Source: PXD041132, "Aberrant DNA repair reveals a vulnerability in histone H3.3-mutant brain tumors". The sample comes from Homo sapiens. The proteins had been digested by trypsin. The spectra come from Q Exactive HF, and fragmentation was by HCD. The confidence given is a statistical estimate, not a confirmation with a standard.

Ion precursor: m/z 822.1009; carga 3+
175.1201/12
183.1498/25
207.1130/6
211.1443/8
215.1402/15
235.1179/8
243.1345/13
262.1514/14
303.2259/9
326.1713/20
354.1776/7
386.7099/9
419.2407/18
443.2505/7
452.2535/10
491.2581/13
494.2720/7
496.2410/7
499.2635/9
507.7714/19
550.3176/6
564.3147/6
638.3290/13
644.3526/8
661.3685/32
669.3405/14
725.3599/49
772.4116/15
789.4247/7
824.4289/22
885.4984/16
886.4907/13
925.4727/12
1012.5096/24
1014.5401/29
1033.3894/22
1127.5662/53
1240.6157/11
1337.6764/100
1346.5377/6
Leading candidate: LEPHK(+56.03)PQQIPIDSTVSFGASTR (0.90)
Calculated mass: 2463.2758 Da
Mass error: +2.1 ppm
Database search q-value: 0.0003
Source protein: Nuclear inhibitor of protein phosphatase 1 (PPP1R8, Q12972)
Protein positions: 101-122
Observed mass: 2463.281 Da
Fragment annotation: 175.1201 = y1 | 491.2581 = y5 | 638.3290 = y6 | 725.3599 = y7 | 824.4289 = y8 | 925.4727 = y9 | 1012.5096 = y10 | 1240.6157 = y12 | 1337.6764 = y13 | 669.3405 = y13^2+ | 243.1345 = b2 | 661.3685 = b5 | 1014.5401 = b8 | 507.7714 = b8^2+ | 564.3147 = b9^2+ | 354.1776 = y7-H2O^2+ | 499.2635 = b8-NH3^2+ | 215.1402 = a2 | 183.1498 = int. IP-CO | 211.1443 = int. IP | 235.1179 = int. PH | 326.1713 = int. PID | 419.2407 = int. PHK(+56.03) | 644.3526 = int. PHK(+56.03)PQ | 772.4116 = int. PHK(+56.03)PQQ